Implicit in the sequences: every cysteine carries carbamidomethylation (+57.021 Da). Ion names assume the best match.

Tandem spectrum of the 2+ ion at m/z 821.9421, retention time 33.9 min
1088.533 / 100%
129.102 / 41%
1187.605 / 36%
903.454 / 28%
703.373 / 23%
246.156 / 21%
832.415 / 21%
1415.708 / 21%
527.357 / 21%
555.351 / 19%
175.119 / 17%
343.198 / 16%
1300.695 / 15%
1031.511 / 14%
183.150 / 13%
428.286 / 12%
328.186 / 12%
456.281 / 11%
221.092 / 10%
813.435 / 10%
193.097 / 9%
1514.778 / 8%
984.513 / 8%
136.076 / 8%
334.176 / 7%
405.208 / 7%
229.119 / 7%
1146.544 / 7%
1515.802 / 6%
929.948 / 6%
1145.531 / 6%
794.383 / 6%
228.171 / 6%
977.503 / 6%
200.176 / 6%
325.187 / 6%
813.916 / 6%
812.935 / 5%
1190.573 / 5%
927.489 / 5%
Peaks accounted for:
| m/z | ion |
|---|---|
| 175.119 | y(1) +R |
| 405.208 | y(3) +TE |
| 703.373 | y(7) |
| 832.415 | y(8) +E |
| 903.454 | y(9) +A |
| 1031.511 | y(10) +Q |
| 1088.533 | y(11) +G |
| 1187.605 | y(12) +V |
| 1300.695 | y(13) +L |
| 1415.708 | y(14) +D |
| 1514.778 | y(15) +V |
| 228.171 | b(2) +KV |
| 343.198 | b(3) +D |
| 456.281 | b(4) +L |
| 555.351 | b(5) +V |
| 325.187 | b(3)-H2O |
| 200.176 | a(2) |
| 428.286 | a(4) |
| 527.357 | a(5) |
| 812.935 | parent-H2O 2+ |
| 813.435 | parent-NH3 2+ |
| 229.119 | internal-DL |
| 328.186 | internal-VDL |
Best match: KVDLVGQAEGAGITER
Match probability: 99%
Modifications: none
Precursor mass error: +0.6 ppm
Explained intensity: 71%
Bonds covered: 11 of 15
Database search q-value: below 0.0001
Neutral mass: 1641.870 Da
Order taken from the database: G10-I13, T14-E15

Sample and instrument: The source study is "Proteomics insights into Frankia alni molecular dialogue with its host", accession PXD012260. Sample: Frankia alni ACN14a. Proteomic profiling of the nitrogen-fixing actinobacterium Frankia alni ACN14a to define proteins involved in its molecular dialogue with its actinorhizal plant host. Sample details: strain: ACN14a. Proteins were proteolysed with trypsin. Instrument for these spectra: Q Exactive.